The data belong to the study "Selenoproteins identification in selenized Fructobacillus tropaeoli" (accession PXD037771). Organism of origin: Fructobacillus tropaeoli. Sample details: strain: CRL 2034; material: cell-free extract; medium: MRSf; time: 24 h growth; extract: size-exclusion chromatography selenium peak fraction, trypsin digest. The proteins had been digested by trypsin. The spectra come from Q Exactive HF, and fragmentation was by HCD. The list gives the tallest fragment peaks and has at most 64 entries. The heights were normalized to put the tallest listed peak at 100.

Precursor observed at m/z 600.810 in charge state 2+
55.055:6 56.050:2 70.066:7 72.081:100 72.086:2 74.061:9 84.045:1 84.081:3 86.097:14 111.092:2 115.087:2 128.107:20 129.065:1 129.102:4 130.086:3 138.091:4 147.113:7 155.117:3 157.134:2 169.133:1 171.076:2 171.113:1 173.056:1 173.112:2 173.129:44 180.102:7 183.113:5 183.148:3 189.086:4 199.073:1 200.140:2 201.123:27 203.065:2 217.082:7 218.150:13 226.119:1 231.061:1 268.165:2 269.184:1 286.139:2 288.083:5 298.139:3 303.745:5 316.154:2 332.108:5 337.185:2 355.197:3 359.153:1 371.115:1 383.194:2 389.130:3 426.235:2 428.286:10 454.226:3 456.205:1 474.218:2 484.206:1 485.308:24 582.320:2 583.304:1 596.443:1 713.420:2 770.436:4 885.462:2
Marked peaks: 147.113: y1+ +K; 218.150: y2+ +A; 428.286: y4+ +PI; 485.308: y5+ +G; 713.420: y7+ +LN[Deamidated]; 770.436: y8+ +G; 885.462: y9+ +D; 201.123: b2+ +VT; 316.154: b3+ +D; 129.102: y1-H2O+; 130.086: y1-NH3+; 200.140: y2-H2O+; 583.304: y6-NH3+; 183.113: b2-H2O+; 298.139: b3-H2O+; 173.129: a2+; 171.113: internal-GL; 173.056: internal-DG; 189.086: internal-TD-CO; 199.073: internal-TD-H2O; 203.065: internal-DD-CO; 217.082: internal-TD; 231.061: internal-DD; 268.165: internal-GPI; 286.139: internal-DGL; 288.083: internal-DDG; 332.108: internal-TDD; 383.194: internal-LN[Deamidated]GP; 389.130: internal-TDDG; 70.066: immonium P; 72.081: immonium V; 74.061: immonium T; 84.081: immonium K-NH3; 86.097: immonium L/I
Proposed peptides: {"VTDDGLN[Deamidated]GPIAK": 0.98}
Modified residues: deamidation on N7 | Elemental formula: C51H85N13O20 | Theoretical neutral mass: 1199.6034 Da | Cleavages seen: 8 of 11 | From protein: Aspartate--tRNA(Asp/Asn) ligase (aspS, A0ABM9MLX5) | Observed mass: 1199.605 Da | Stretches of unproven order: V1-T2, L6-N7, P9-I10